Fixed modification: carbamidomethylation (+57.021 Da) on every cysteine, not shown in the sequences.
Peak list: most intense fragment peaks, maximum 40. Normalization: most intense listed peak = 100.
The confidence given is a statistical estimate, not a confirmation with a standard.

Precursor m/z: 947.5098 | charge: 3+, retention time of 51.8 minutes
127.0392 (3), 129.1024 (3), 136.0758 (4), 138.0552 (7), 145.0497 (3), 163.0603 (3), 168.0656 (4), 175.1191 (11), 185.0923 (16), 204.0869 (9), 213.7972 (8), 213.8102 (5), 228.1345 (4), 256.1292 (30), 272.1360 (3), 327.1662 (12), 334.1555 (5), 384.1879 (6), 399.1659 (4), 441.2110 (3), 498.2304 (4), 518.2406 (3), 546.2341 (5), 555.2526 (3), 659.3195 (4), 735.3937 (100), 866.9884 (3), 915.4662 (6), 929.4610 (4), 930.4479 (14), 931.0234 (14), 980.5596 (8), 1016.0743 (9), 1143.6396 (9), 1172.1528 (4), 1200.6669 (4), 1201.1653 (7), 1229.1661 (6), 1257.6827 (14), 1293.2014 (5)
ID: [Acetyl]-AAAAGGGGPGTAVGATGSGIAAAAAGLAVYRRK
Chance of being right: 0.90
Formula: C121H202N40O39
Theoretical neutral mass: 2839.5053 Da
Intensity explained: 45%
Bond coverage: 11 of 32
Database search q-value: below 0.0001
Source protein: SWI/SNF complex subunit SMARCC1 (SMARCC1, Q92922)
Position in protein: 2-34
Peak assignments: [(129.1024, "y1-H2O"), (136.0758, "imm Y"), (185.0923, "b2"), (228.1345, "a3"), (256.1292, "b3"), (327.1662, "b4"), (384.1879, "b5"), (441.2110, "b6"), (498.2304, "b7"), (555.2526, "b8"), (866.9884, "y18^2+"), (931.0234, "y20^2+"), (980.5596, "y21^2+"), (1016.0743, "y22^2+"), (1143.6396, "y25^2+"), (1172.1528, "y26^2+"), (1200.6669, "y27^2+"), (1201.1653, "y27^2+ iso1"), (1229.1661, "y28^2+"), (1257.6827, "y29^2+"), (1293.2014, "y30^2+")]

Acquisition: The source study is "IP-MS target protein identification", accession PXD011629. Recorded for this sample: material: SDS-PAGE gel band of immunoprecipitate; treatment: immunoprecipitation with monoclonal antibody; extract: antibody pull-down, in-gel digest. The digesting enzyme was trypsin. Fragmentation: HCD.